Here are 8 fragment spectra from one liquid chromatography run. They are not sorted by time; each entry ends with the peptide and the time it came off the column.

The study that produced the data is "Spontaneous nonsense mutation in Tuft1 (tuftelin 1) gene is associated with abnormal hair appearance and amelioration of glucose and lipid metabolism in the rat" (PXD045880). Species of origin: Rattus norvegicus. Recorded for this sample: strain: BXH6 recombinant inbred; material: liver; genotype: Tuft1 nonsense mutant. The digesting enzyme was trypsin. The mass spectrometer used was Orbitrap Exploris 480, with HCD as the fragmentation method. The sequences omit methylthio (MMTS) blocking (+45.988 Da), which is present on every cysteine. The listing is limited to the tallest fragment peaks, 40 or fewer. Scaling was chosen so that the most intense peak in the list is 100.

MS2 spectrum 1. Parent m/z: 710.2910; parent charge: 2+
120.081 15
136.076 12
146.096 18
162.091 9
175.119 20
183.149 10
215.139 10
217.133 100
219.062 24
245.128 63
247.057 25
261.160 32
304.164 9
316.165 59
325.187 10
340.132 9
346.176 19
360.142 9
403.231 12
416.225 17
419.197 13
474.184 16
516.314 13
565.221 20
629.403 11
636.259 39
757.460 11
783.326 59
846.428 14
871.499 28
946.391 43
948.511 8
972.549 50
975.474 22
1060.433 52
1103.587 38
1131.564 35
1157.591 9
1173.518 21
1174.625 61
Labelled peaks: y(1) (175.119), y(4) (416.225), y(5) (565.221), y(6) (636.259), y(7) (783.326), y(8) (946.391), y(9) (1060.433), y(10) (1173.518), b(2) (247.057), b(3) (360.142), b(4) (474.184), a(2) (219.062), PLN internal (325.187), imm. F (120.081), imm. Y (136.076)
Best hit: CPLNYFACPSGR
Reliability: confident
Elution time: 95.1 minutes

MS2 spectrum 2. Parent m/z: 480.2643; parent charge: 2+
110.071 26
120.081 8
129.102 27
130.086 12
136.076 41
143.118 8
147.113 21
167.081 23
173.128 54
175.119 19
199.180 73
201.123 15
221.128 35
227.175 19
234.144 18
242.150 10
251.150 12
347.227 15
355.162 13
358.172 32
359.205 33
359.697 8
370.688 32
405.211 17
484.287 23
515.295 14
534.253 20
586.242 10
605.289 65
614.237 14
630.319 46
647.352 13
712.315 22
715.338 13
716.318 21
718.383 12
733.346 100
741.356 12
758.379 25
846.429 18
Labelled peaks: y(1) (175.119), y(3) (405.211), y(4) (534.253), y(5) (605.289), y(6) (733.346), y(7) (846.429), b(2) (227.175), y(6)-H2O (715.338), y(6)-NH3 (716.318), y(6)-H2O++ (358.172), a(2) (199.180)
Best hit: LLQAETER
Reliability: confident
Elution time: 27.9 minutes

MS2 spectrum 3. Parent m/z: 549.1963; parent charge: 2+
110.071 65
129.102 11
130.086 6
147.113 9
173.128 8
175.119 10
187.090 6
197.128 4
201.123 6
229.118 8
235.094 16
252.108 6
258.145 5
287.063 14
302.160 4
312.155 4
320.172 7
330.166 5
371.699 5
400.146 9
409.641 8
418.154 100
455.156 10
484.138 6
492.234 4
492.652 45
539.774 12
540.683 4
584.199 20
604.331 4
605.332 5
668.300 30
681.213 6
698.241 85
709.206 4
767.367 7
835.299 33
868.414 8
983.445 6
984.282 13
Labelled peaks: y(1) (175.119), y(3) (455.156), y(4) (584.199), y(5) (698.241), y(6) (835.299), y(6)++ (418.154), y(7)++ (492.652), b(3) (400.146), y(5)-NH3 (681.213), y(6)-NH3++ (409.641), y(7)-NH3++ (484.138), a(2) (235.094), p-NH3++ (540.683), HN internal (252.108), CH internal (287.063), imm. H (110.071)
Best hit: LCHNEMCR
Reliability: confident
Elution time: 36.0 minutes

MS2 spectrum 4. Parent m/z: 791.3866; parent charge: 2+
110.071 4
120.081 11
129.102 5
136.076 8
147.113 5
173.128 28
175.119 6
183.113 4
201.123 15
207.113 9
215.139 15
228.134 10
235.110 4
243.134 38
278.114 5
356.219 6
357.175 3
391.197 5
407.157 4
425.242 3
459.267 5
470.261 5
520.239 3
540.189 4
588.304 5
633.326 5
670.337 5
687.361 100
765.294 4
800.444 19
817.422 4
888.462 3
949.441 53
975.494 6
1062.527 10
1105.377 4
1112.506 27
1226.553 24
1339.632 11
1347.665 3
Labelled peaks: y(1) (175.119), y(4) (459.267), y(6) (687.361), y(7) (800.444), y(8) (949.441), y(9) (1112.506), y(10) (1226.553), y(11) (1339.632), b(2) (243.134), b(3) (356.219), b(4) (470.261), b(5) (633.326), y(6)-NH3 (670.337), b(6)-NH3 (765.294), a(2) (215.139), LN internal (228.134), NY internal (278.114), ELN internal (357.175), LNY internal (391.197), ELNY internal (520.239), imm. Y (136.076)
Best hit: LELNYCIPMGVQR
Reliability: confident
Elution time: 103.6 minutes

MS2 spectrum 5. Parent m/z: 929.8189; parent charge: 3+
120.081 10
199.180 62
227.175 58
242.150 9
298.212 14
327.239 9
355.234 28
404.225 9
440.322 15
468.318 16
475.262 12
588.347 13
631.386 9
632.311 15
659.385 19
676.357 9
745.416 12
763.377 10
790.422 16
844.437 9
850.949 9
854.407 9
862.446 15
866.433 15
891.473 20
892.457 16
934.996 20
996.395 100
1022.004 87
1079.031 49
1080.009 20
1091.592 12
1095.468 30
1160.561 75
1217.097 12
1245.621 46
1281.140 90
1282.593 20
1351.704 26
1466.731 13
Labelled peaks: y(4) (404.225), y(5) (475.262), y(6) (588.347), y(7) (659.385), y(8) (790.422), y(9) (891.473), y(11) (1091.592), y(13) (1351.704), y(13)++ (676.357), y(14) (1466.731), y(20)++ (1022.004), y(21)++ (1079.031), y(22)++ (1160.561), y(23)++ (1217.097), b(2) (227.175), b(3) (298.212), b(4) (355.234), b(5) (468.318), b(6) (631.386), a(2) (199.180), a(4) (327.239), a(5) (440.322), LAG internal (242.150)
Best hit: ILAGLYNPGDGHIDPYSLTMALATGAR
Reliability: probable
Elution time: 120.5 minutes

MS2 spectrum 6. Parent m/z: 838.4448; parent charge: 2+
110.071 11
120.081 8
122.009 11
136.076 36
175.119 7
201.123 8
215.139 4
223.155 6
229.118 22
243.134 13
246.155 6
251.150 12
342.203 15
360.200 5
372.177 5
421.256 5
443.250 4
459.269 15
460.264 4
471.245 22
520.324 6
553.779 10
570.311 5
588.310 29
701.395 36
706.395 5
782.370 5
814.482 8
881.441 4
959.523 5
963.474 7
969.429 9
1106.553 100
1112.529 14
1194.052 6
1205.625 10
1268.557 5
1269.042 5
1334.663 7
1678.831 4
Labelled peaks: y(1) (175.119), y(6) (782.370), y(7) (881.441), y(9) (1106.553), y(9)++ (553.779), y(10) (1205.625), y(11) (1334.663), b(2) (229.118), b(3) (342.203), b(4) (471.245), b(5) (570.311), a(2) (201.123), a(4) (443.250), TL internal (215.139), EL internal (243.134), ELE internal (372.177)
Best hit: VELEVPQVCTLIMR
Reliability: probable
Elution time: 132.3 minutes

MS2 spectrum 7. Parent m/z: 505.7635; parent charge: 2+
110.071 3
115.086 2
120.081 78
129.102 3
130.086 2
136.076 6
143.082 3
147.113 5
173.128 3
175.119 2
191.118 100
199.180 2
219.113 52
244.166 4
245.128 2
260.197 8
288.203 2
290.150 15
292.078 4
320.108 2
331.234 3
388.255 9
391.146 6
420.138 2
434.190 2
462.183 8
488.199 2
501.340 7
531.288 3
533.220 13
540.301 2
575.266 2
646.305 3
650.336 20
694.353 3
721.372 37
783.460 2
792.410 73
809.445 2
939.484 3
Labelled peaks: y(1) (147.113), y(2) (260.197), y(3) (331.234), y(4) (388.255), y(5) (501.340), y(6) (650.336), y(7) (721.372), y(8) (792.410), y(9) (939.484), b(2) (219.113), b(3) (290.150), y(1)-H2O (129.102), y(1)-NH3 (130.086), a(2) (191.118), AA-CO internal (115.086), AA internal (143.082), AAC internal (292.078), CLG internal (320.108), ACLG internal (391.146), imm. F (120.081)
Best hit: AFAACLGAIK
Reliability: confident
Elution time: 82.8 minutes

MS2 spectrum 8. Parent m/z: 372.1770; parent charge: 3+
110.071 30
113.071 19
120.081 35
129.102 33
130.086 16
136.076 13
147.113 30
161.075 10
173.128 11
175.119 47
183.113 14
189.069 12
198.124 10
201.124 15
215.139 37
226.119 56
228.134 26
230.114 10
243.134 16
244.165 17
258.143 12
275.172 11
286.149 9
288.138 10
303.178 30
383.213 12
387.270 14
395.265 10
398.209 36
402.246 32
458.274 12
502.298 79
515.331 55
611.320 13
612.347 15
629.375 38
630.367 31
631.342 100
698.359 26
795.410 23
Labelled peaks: y(1) (175.119), y(3) (383.213), y(5) (611.320), y(6) (698.359), y(7) (795.410), y(7)++ (398.209), b(2) (189.069), a(2) (161.075), imm. H (110.071)
Best hit: MGMPSDLAHR
Reliability: confident
Elution time: 38.8 minutes